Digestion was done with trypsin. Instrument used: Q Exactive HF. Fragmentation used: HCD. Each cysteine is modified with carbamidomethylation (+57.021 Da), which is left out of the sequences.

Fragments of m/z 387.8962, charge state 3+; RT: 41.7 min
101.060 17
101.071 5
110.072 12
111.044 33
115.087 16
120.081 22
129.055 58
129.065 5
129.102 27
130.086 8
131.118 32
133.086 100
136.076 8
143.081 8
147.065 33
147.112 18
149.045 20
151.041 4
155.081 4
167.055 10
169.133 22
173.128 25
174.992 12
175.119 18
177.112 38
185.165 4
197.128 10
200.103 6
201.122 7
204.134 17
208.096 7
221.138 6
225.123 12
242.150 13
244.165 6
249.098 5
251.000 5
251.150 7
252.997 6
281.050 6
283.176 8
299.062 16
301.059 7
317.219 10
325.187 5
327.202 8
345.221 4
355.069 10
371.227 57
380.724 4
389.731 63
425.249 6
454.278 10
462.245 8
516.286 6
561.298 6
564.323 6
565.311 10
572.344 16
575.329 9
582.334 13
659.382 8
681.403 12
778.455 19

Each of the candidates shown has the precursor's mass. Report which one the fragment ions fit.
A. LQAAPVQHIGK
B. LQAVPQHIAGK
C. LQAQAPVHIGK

Best fit: A

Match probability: 99%
Peak annotations: 101.071 (imm Q); 110.072 (imm H); 129.102 (y1-18); 130.086 (y1-17); 147.112 (y1); 204.134 (y2); 225.123 (b2-17); 242.150 (b2); 317.219 (y3); 325.187 (int. PVQ); 389.731 (y7^2); 425.249 (y8^2); 454.278 (y4); 462.245 (int. PVQH); 516.286 (y10-17^2); 565.311 (y5-17); 575.329 (int. PVQHI); 582.334 (y5); 681.403 (y6); 778.455 (y7)